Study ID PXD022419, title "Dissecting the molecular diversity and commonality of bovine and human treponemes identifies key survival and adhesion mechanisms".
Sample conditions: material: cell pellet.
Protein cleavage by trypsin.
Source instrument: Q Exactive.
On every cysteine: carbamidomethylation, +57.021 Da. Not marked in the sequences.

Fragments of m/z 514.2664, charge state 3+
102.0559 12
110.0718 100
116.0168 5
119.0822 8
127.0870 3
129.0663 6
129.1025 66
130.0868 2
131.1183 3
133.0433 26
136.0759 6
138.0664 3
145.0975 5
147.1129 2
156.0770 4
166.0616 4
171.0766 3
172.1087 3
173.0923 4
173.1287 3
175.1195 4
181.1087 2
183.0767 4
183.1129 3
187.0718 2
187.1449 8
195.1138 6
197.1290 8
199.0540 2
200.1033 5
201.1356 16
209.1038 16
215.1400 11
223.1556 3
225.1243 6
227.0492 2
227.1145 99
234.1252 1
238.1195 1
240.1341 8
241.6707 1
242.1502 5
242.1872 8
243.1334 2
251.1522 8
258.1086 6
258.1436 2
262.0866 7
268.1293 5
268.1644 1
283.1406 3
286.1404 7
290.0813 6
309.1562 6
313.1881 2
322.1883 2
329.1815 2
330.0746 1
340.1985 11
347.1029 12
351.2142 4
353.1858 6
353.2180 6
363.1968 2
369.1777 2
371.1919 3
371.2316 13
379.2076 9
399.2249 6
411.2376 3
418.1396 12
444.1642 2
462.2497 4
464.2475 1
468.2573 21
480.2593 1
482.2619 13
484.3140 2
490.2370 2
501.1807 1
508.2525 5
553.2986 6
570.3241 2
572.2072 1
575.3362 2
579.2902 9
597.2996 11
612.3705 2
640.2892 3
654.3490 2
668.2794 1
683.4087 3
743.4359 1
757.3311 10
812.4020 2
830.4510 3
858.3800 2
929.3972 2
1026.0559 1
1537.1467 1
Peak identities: 227.1145: y2 | 340.1985: y3 | 411.2376: y4 | 468.2573: y5 | 597.2996: y6 | 757.3311: y7 | 858.3800: y8 | 242.1872: b2 | 371.2316: b3 | 484.3140: b4 | 612.3705: b5 | 683.4087: b6 | 209.1038: y2-H2O | 322.1883: y3-H2O | 579.2902: y6-H2O | 353.2180: b3-H2O | 129.0663: int GA | 145.0975: int AT-CO | 172.1087: int QA-CO | 173.0923: int AT | 187.0718: int EG | 200.1033: int QA | 215.1400: int EL-CO | 223.1556: int IH-CO | 225.1243: int EL-H2O | 240.1341: int KE-H2O | 242.1502: int LQ | 243.1334: int EL | 251.1522: int IH | 258.1086: int EGA | 258.1436: int KE | 262.0866: int TC | 290.0813: int CE | 313.1881: int LQA | 347.1029: int CEG | 371.1919: int ELQ | 379.2076: int GAIH | 418.1396: int CEGA | 102.0559: E immonium | 110.0718: H immonium | 133.0433: C(cam) immonium
Suggested sequence: IKELQATCEGAIHA - confident, 99%
Chemical formula: C65H109N19O22S | Theoretical neutral mass: 1539.7715 Da | Bonds covered: 11 of 13 | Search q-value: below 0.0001 | Source protein: Cyclic nucleotide-binding domain-containing protein (HMPREF9195_00483, A0AA87NUK1) | Residues the ladder does not order: I1-K2, H13-A14